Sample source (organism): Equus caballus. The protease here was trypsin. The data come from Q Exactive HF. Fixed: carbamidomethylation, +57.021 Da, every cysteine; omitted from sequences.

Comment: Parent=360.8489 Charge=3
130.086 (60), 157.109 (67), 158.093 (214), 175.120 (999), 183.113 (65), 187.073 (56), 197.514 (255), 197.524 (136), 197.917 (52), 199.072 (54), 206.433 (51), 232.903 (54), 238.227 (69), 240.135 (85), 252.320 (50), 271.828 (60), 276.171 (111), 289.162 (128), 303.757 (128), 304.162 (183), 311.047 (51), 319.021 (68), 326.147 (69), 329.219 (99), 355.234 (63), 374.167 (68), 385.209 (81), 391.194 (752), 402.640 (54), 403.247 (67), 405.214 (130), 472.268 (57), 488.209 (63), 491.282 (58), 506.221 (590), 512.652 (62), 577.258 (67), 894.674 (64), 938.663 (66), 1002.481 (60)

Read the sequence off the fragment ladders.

Precursor at m/z 360.8489 and 3+, hence neutral mass 1079.525 Da.

y series from the C-terminal end, starting value H2O + H+ (19.018):
y1 175.120: +156.102 = R
y2 304.162: +129.042 = E
y3 391.194: +87.032 = S
y4 506.221: +115.027 = D
y5 577.258: +71.037 = A
From: last y ion; to: whole peptide (MH+); difference: 503.27 = an open gap

Start at 1.007 (a proton) and follow the b series from the N-terminus:
b2 276.171: +275.164 = a mass that would fit F + K
b3 405.214: +129.043 = E

From b 405.214, y 577.258 and the neutral mass: 99.07 = V

What the steps support is (275.164 Da)EVADSER; they leave the rest open.

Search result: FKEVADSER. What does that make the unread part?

The gap of 275.164 is FK, calculated 275.163.
The peptide's calculated mass is 1079.525 Da.

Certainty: high
Peak assignments:
157.109	y1-H2O
158.093	y1-NH3
175.120	y1
187.073	internal AD
276.171	b2
304.162	y2
374.167	y3-NH3
391.194	y3
405.214	b3
488.209	y4-H2O
506.221	y4
577.258	y5